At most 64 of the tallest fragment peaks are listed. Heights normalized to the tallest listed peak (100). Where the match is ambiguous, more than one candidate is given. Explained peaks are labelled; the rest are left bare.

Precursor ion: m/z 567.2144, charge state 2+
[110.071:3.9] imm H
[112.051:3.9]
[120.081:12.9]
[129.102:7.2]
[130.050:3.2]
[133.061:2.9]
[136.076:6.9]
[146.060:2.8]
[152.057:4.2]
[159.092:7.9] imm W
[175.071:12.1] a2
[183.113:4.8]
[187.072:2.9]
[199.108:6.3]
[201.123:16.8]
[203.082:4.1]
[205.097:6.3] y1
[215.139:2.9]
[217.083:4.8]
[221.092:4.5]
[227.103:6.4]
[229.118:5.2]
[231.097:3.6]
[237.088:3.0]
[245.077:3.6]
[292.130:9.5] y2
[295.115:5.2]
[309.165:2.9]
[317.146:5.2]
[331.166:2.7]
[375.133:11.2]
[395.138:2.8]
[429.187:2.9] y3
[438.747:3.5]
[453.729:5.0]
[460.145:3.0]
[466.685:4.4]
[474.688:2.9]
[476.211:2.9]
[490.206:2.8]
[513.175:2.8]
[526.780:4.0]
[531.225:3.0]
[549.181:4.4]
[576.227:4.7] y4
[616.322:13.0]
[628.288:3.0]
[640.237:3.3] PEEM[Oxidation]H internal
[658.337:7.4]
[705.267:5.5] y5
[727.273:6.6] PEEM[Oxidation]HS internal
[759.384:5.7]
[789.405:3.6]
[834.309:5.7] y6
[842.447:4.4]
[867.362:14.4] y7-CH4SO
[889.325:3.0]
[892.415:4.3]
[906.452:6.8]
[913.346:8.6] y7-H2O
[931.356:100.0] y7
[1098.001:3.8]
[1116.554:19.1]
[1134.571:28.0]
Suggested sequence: DSPEEM[Oxidation]HSW
Est. probability: 99%
Mods: oxidation on M6; Precursor mass error: +1.0 ppm; Matched intensity: 40%; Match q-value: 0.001; Protein: Pleckstrin homology domain-containing family A member 1 (PLEKHA1, Q9HB21); Position in protein: 272-280; Precursor neutral mass: 1132.414 Da; Order not shown by the fragments: D1-S2

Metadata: Sample from Homo sapiens. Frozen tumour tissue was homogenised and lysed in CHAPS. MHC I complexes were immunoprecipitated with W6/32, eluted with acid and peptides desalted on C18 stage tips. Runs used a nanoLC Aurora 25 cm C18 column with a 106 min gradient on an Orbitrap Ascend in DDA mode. Proteolytic digestion was not part of the sample preparation. Source instrument: Orbitrap Ascend.